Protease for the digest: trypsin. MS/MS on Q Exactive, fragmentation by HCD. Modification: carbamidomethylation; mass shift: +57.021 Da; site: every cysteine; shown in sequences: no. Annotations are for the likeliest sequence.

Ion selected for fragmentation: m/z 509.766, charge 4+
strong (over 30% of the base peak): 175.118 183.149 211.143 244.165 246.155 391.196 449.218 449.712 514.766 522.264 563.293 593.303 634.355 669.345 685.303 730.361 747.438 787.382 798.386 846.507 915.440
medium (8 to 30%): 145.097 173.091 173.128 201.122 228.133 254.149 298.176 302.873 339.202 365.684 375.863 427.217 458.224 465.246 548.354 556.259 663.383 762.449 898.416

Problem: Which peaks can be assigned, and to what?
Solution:
* 173.13 = int(LS-CO)
* 175.12 = y1
* 183.15 = a2
* 201.12 = int(LS)
* 211.14 = b2
* 246.16 = y2
* 298.18 = int(PLS)
* 339.20 = int(PLQ)
* 365.68 = y6 2+
* 375.86 = y10 3+
* 427.22 = int(PLSQ[Deamidated])
* 449.22 = y8-H2O 2+
* 449.71 = y8-NH3 2+
* 458.22 = y8 2+
* 514.77 = y9 2+
* 522.26 = y4
* 556.26 = int(PLSQ[Deamidated]E)
* 563.29 = y10 2+
* 593.30 = y5
* 669.35 = b6
* 685.30 = int(PLSQ[Deamidated]EE)
* 730.36 = y6
* 787.38 = y7
* 798.39 = b7
* 898.42 = y8-NH3
* 915.44 = y8

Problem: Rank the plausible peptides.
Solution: IPLSQ[Deamidated]EEIPLQGHAFEAR (confidence 90%)

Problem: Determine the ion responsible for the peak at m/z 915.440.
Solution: For m/z 915.440, the assignment is y8: the last 8 residues (QGHAFEAR), charge 1+.